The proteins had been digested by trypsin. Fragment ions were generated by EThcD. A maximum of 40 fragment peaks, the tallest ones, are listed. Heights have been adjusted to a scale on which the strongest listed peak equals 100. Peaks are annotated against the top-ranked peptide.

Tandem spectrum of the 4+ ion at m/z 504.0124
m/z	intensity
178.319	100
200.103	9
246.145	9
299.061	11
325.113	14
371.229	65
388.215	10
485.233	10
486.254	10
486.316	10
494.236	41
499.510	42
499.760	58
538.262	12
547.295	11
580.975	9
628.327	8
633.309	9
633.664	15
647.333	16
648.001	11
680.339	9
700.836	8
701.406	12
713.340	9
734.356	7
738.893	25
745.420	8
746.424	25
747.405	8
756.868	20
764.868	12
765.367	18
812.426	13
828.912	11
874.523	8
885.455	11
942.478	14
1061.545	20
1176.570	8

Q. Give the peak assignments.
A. 246.15 -> z(2)+H | 486.32 -> z(4) | 499.51 -> precursor-H2O++++ | 499.76 -> precursor-NH3++++ | 538.26 -> c(6) | 547.30 -> y(14)+++ | 580.98 -> y(15)+++ | 628.33 -> z(17)+++ | 633.66 -> y(17)+++ | 647.33 -> z(18)+++ | 680.34 -> c(8) | 700.84 -> c(14)++ | 701.41 -> z(6) | 738.89 -> z(13)++ | 764.87 -> c(15)++ | 765.37 -> c(15)++ iso1 | 812.43 -> z(14)++ | 828.91 -> c(16)++ | 885.46 -> c(17)++ | 942.48 -> c(18)++ | 1061.55 -> c(11) | 1176.57 -> c(12)

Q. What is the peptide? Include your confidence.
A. GGGTTFAARPQDHSQKLNK [0.99]